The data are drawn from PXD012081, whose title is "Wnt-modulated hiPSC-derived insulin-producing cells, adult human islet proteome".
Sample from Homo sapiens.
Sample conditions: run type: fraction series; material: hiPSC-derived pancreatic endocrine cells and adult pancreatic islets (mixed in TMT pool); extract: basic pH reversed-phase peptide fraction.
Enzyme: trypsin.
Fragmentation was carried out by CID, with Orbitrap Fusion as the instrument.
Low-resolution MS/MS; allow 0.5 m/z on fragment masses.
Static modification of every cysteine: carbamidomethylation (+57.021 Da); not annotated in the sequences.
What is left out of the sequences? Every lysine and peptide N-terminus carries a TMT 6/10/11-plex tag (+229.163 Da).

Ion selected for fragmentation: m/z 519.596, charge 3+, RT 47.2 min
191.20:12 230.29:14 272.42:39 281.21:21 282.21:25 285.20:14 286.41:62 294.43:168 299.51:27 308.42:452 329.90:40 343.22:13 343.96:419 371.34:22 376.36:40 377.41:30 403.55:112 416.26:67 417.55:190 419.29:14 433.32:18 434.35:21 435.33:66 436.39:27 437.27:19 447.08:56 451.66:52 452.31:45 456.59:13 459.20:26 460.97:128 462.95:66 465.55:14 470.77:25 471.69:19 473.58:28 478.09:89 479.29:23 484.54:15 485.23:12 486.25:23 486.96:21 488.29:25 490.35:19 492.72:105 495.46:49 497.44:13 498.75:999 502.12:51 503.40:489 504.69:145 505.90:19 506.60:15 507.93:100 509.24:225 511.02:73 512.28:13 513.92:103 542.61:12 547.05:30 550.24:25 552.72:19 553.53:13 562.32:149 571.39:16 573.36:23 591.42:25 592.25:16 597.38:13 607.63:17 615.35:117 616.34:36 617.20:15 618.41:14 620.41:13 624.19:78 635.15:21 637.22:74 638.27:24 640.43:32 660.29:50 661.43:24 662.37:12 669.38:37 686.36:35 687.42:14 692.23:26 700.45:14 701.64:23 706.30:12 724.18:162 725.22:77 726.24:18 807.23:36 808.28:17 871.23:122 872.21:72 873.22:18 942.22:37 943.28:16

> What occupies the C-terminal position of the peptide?
The residue is arginine (R).

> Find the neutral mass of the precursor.
First m/z − 1.00728, then × 3: 1555.766 Da.

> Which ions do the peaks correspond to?
* 550.24 = y4
* 637.22 = y5 +S
* 724.18 = y6 +S
* 871.23 = y7 +F
* 942.22 = y8 +A
* 478.09 = b2 +FT
* 615.35 = b3 +H
* 308.42 = b3^2
* 686.36 = b4 +A
* 343.96 = b4^2
* 417.55 = b5^2 +F
* 460.97 = b6^2 +S
* 504.69 = b7^2 +S
* 616.34 = b3 M+1
* 638.27 = y5 M+1
* 687.42 = b4 M+1
* 725.22 = y6 M+1
* 872.21 = y7 M+1
* 943.28 = y8 M+1

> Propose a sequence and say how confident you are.
FTHAFSSDLM[+15.9949]R
Estimated probability: 99%

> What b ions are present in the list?
b2, b3, b4, b5, b6 and b7.

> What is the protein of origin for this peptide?
Fructose-2,6-bisphosphatase TIGAR (TIGAR, Q9NQ88), residues 51 to 61.

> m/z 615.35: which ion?
m/z 615.35 is b3: the first 3 residues (FTH), charge 1+.